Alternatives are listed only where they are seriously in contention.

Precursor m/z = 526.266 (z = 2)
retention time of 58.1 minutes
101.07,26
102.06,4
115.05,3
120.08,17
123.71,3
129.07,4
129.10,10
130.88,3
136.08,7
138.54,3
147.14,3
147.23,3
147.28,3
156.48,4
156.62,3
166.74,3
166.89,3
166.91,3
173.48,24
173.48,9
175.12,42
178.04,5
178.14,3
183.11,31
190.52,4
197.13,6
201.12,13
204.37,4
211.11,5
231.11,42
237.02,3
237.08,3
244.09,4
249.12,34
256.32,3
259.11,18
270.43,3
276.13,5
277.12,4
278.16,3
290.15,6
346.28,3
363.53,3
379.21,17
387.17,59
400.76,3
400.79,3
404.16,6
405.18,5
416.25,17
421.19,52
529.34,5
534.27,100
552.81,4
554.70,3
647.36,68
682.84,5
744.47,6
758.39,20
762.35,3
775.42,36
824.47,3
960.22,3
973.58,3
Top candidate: EFQIIMDR (firm, 99%)
Formula: C46H74N12O14S
Explained intensity: 64%
Cleavages seen: 6 of 7
Protein's organism: Nitratidesulfovibrio vulgaris
Ions assigned:
175.12 → y_1+
290.15 → y_2+
421.19 → y_3+
534.27 → y_4+
647.36 → y_5+
775.42 → y_6+
277.12 → b_2+
405.18 → b_3+
404.16 → y_3-NH3+
758.39 → y_6-NH3+
379.21 → y_6-H2O++
259.11 → b_2-H2O+
387.17 → b_3-H2O+
102.06 → a_1+
249.12 → a_2+
276.13 → int FQ
101.07 → imm(Q)
120.08 → imm(F)

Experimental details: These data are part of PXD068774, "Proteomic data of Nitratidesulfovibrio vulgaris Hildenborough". Source species: Nitratidesulfovibrio vulgaris str. Hildenborough. Recorded for this sample: strain: Hildenborough DSM 644; material: whole cell pellet; treatment: no sulfamethoxazole; dose: 0 µM; medium: hydrogen, acetate, sulfate; time: day 31, late stationary phase; extract: tryptic digest of crude extract. Protease for the digest: trypsin. Acquired on Orbitrap Fusion with HCD.